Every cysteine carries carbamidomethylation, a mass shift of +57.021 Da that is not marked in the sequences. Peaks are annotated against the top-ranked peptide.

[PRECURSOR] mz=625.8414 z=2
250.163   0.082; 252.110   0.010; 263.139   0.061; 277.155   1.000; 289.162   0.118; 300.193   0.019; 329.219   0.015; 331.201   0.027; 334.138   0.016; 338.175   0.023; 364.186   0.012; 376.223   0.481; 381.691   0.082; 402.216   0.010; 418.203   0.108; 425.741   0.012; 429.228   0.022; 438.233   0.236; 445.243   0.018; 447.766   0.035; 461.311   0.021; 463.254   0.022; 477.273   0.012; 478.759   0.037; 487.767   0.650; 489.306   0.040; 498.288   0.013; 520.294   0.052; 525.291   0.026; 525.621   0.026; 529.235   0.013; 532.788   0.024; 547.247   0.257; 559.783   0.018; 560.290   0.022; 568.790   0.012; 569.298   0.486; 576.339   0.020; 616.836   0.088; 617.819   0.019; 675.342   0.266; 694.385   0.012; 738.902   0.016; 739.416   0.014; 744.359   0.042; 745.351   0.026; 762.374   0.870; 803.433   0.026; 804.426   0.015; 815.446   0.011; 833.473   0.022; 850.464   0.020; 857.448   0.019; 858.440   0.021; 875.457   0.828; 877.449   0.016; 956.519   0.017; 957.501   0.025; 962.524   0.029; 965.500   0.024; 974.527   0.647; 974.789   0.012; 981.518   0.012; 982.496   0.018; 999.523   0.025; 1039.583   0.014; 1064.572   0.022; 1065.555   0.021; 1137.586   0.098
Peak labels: {"y3 +GGR": 289.16, "y4 +E": 418.20, "y5 +E": 547.25, "y6 +K": 675.34, "y6++": 338.18, "y7 +S": 762.37, "y7++": 381.69, "y8 +L": 875.46, "y8++": 438.23, "y9 +V": 974.53, "y9++": 487.77, "y10 +Y": 1137.59, "y10++": 569.30, "b2 +IY": 277.16, "b3 +V": 376.22, "b4 +L": 489.31, "b5 +S": 576.34, "b7 +KE": 833.47, "b8 +E": 962.52, "y5-H2O": 529.24, "y7-H2O": 744.36, "y7-NH3": 745.35, "y8-H2O": 857.45, "y8-NH3": 858.44, "y8-H2O++": 429.23, "y9-H2O": 956.52, "y9-NH3": 957.50, "y9-H2O++": 478.76, "y10-H2O++": 560.29, "a4": 461.31, "precursor-H2O++": 616.84, "internal-YV": 263.14, "internal-VLS": 300.19, "internal-LSK": 329.22, "internal-YVLS": 463.25}
First choice: IYVLSKEEGGR (prob. 99%)
Mods: none | Monoisotopic mass: 1249.6667 Da | Backbone bonds with an ion: 8 of 10 | Observed mass: 1249.668 Da | Cleavage: one end was not made by the enzyme | Order taken from the database: G9-R11

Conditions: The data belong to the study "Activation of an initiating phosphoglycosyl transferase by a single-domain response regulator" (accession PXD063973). Species of origin: Myxococcus xanthus DK 1622. Experimental condition: strain: DK1622 background; material: cells. The enzyme used for digestion was trypsin. Recorded with HCD fragmentation (instrument: Orbitrap Exploris 480).